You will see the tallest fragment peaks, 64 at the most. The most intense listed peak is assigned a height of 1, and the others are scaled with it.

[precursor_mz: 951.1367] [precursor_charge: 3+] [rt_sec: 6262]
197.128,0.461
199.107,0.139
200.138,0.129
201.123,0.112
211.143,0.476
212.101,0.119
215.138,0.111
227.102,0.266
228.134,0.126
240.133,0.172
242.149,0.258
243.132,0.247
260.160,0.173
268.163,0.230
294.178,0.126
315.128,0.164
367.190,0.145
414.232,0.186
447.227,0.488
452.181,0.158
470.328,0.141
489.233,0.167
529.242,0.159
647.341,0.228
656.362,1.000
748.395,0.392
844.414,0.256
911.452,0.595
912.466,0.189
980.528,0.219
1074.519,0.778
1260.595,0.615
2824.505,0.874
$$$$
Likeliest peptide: LLGSVGEPINPEAWQWYYTTVGQSR, 90%
PTMs: none | Cleavages seen: 8 of 24
Assignments: internal-EP-CO (199.107), internal-IN-CO (200.138), internal-TV (201.123), internal-PI (211.143), internal-NP (212.101), internal-EP (227.102), internal-IN (228.134), y4 (447.227), y9-NH3 2+ (529.242), y6 (647.341), b7 (656.362), y7 (748.395), y8 (911.452), b10 (980.528), y9 (1074.519), y10 (1260.595)

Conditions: The peptides result from digestion with trypsin. Spectra from Q Exactive.